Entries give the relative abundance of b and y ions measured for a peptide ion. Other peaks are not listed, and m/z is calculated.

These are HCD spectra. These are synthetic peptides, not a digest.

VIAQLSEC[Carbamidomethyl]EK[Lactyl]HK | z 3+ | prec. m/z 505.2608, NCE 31
147.113[1.000] y1+
213.160[0.859] b2+
284.172[0.721] y2+
284.197[0.018] b3+
412.255[0.142] b4+
484.288[0.194] y3+
525.340[0.159] b5+
612.372[0.246] b6+
613.330[0.206] y4+
615.793[0.007] y9++
615.805[0.007] b10++
1102.520[0.021] y8+

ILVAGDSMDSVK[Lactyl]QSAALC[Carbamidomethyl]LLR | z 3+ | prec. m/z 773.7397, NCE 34
175.119[1.000] y1+
227.175[0.704] b2+
288.203[0.277] y2+
326.244[0.260] b3+
1073.050[0.632] b20++

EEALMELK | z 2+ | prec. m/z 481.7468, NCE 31
147.113[0.633] y1+
259.092[0.197] b2+
260.197[0.621] y2+
260.644[0.003] y4++
317.186[0.073] y5++
330.130[0.090] b3+
352.704[0.010] y6++
389.239[0.320] y3+
417.225[0.035] y7++
520.280[1.000] y4+
633.364[0.557] y5+
703.297[0.011] b6+
704.401[0.737] y6+
833.444[0.040] y7+

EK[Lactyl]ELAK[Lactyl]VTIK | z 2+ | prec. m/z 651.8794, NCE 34
147.113[0.445] y1+
260.197[0.185] y2+
330.166[0.375] b2+
361.245[0.410] y3+
459.209[0.188] b3+
460.313[0.279] y4+
660.429[0.462] y5+
731.466[0.856] y6+
844.550[0.678] y7+
973.593[1.000] y8+

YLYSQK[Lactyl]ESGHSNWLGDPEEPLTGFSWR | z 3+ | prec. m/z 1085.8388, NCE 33
175.119[0.231] y1+
277.155[0.289] b2+
440.218[0.076] b3+
448.230[0.064] y3+
652.320[0.141] y5+
753.368[0.159] y6+
866.452[0.077] y7+
963.505[0.973] y8+
1092.547[0.281] y9+
1221.590[0.181] y10+
1318.643[1.000] y11+
1433.670[0.146] y12+
1490.181[0.075] y25++
1490.691[0.421] y13+

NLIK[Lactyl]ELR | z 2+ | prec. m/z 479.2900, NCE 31
175.119[0.463] y1+
228.134[0.412] b2+
288.203[0.239] y2+
309.184[0.068] y4++
335.692[0.008] b5++
341.218[0.130] b3+
365.727[0.194] y5++
417.246[0.188] y3+
422.269[0.026] y6++
541.334[0.006] b4+
617.362[0.887] y4+
730.446[1.000] y5+
843.530[0.056] y6+

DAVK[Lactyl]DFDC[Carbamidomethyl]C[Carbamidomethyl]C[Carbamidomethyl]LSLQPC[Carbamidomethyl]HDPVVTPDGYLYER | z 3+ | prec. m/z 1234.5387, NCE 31
175.119[0.271] y1+
187.071[0.794] b2+
286.140[0.526] b3+
301.145[0.016] b5++
304.162[0.113] y2+
467.225[0.147] y3+
486.256[0.638] b4+
506.740[0.044] y8++
557.264[0.023] y9++
601.283[0.463] b5+
704.859[0.050] y12++
743.372[0.055] y5+
748.351[0.134] b6+
800.394[0.630] y6+
828.839[0.037] b13++
830.902[0.127] y14++
863.378[0.075] b7+
915.421[0.046] y7+
1012.473[0.725] y8+
1080.015[0.012] y18++
1113.521[1.000] y9+
1147.453[0.050] b18++
1195.979[0.011] b19++
1212.589[0.302] y10+
1311.658[0.042] y11+
1408.711[0.731] y12+
1523.738[0.171] y13+
1543.586[0.006] b12+
1660.797[0.005] y14+
1881.782[0.019] b15+

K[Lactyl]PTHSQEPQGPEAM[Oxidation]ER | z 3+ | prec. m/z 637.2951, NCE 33
175.119[0.180] y1+
226.102[0.017] y3++
268.645[0.011] b4++
298.176[0.050] b2+
304.162[0.053] y2+
312.161[0.020] b5++
374.668[0.309] y6++
376.190[0.172] b6++
399.224[0.039] b3+
403.179[0.113] y7++
440.712[0.286] b7++
451.197[0.062] y3+
467.208[0.014] y8++
489.238[0.259] b8++
515.735[0.322] y9++
522.234[0.264] y4+
536.283[0.135] b4+
553.267[0.063] b9++
581.778[0.052] b10++
623.315[0.125] b5+
651.277[0.191] y5+
730.344[0.076] b13++
748.329[0.535] y6+
751.373[0.244] b6+
805.351[0.942] y7+
855.381[0.022] y15++
880.416[1.000] b7+
933.409[0.104] y8+
977.469[0.025] b8+
1030.462[0.183] y9+
1105.527[0.106] b9+
1162.549[0.072] b10+